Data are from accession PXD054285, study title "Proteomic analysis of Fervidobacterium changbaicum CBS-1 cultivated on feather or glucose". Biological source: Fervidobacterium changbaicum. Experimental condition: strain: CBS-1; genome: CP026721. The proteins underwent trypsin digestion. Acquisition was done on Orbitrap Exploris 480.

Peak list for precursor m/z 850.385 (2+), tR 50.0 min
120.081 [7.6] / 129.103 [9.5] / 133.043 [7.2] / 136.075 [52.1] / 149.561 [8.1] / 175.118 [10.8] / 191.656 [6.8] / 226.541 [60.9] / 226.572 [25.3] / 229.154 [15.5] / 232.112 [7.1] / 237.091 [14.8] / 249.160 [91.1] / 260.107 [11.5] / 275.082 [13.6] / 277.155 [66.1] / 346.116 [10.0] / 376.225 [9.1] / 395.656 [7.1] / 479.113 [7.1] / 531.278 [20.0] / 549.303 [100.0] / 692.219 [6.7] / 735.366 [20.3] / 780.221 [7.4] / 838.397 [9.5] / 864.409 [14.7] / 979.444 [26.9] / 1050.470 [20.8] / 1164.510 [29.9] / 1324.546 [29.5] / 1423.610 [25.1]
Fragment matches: 549.303 (y5); 249.160 (a2); 277.155 (b2); 136.075 (Y immonium); 1164.510 (y11); 1324.546 (y12); 979.444 (y9); 1423.610 (y13); 1050.470 (y10); 735.366 (y7); 864.409 (y8); 275.082 (int(C[Carbamidomethyl]N)); 260.107 (int(VC[Carbamidomethyl])); 346.116 (int(C[Carbamidomethyl]NA)); 129.103 (y1-H2O); 376.225 (b3); 120.081 (F immonium); 133.043 (C(cam) immonium); 232.112 (int(VC[Carbamidomethyl]-CO))
Potential peptides:
1) YIVC[Carbamidomethyl]NADEGEPGTFK | high, 99%
Modifications: carbamidomethylation on C4
Elemental formula: C74H110N18O26S
Cleavages seen: 8 of 14
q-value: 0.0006
Source protein: NADH-quinone oxidoreductase subunit NuoF (CBS1_03025, A0ABX5QR58)
Position in protein: 180-194
Observed mass: 1698.755 Da
Order taken from the database: Y1-I2, G9-E10, P11-K15